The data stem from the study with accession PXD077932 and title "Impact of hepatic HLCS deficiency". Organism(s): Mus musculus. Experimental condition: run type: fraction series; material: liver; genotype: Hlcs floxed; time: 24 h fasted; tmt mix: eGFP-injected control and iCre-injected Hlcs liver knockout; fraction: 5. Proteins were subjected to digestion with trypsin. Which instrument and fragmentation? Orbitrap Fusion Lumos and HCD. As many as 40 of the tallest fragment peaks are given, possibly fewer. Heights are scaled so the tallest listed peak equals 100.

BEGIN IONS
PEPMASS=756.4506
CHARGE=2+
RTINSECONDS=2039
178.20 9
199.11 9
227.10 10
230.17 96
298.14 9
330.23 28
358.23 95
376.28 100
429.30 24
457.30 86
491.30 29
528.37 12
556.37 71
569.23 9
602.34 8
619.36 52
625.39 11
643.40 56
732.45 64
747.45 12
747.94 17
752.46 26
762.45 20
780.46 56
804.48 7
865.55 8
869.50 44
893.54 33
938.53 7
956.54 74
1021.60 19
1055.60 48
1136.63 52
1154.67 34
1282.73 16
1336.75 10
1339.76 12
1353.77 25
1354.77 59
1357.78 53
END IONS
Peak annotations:
376.28: y1
491.30: y2
619.36: y3
732.45: y4
869.50: y5
956.54: y6
1055.60: y7
1154.67: y8
358.23: b1
457.30: b2
556.37: b3
643.40: b4
780.46: b5
893.54: b6
1021.60: b7
1136.63: b8
602.34: y3-NH3
938.53: y6-H2O
625.39: b4-H2O
762.45: b5-H2O
330.23: a1
429.30: a2
528.37: a3
752.46: a5
865.55: a6
747.45: parent-H2O++
747.94: parent-NH3++
230.17: cleaved tag
Sequences that fit:
1. [+229.1629]-QVVSHLQDK[+229.1629]: 0.99
Modifications: a TMT 6/10/11-plex tag on the N-terminus and a TMT 6/10/11-plex tag on K9 | Chemical formula: C61[13C]8H116N16[15N]2O19 | Monoisotopic mass: 1510.8873 Da | Error: -0.4 ppm | Explained intensity: 84% | Backbone bonds with an ion: 8 of 8 | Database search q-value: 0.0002 | Order not fixed by the main ion series: none